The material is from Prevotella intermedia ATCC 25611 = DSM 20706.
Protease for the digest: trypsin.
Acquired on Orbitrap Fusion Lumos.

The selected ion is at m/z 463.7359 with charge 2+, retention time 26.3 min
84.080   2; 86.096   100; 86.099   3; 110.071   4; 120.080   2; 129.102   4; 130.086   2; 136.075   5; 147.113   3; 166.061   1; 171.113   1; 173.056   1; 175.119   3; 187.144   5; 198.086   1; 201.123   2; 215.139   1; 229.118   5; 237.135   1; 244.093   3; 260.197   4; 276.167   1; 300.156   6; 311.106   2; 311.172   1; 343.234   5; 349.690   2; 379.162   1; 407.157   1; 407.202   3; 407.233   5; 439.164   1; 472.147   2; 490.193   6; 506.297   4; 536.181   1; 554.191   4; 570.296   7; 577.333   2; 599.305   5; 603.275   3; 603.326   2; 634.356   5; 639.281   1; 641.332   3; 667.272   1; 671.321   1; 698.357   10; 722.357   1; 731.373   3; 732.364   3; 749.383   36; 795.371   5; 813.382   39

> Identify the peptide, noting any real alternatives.
1. IN[Deamidated]GAYM[Oxidation]LK, probability 0.99

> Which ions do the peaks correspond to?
{"86.096": "imm L/I", "813.382": "y_7", "749.383": "y_7-CH4SO", "698.357": "y_6", "570.296": "y_4", "407.233": "y_3", "343.234": "y_3-CH4SO", "634.356": "y_6-CH4SO", "229.118": "b_2", "136.075": "imm Y", "260.197": "y_2", "506.297": "y_4-CH4SO", "129.102": "y_1-H2O", "244.093": "int(N[Deamidated]GA)", "603.275": "b_6-CH4SO", "641.332": "y_5", "147.113": "y_1", "201.123": "a_2", "577.333": "y_5-CH4SO", "130.086": "y_1-NH3", "84.080": "imm K-NH3", "311.106": "int(YM[Oxidation])", "407.157": "int(N[Deamidated]GAY)", "667.272": "b_6", "173.056": "int(N[Deamidated]G)", "439.164": "int(GAYM[Oxidation])", "639.281": "a_6"}

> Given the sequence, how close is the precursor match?
m/z (calc) = 463.7362; error = -0.7 ppm.

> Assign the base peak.
m/z 86.096: imm L/I, the immonium ion of leucine or isoleucine.

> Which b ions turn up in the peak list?
b2 and b6.

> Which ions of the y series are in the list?
y1, y2, y3, y4, y5, y6 and y7.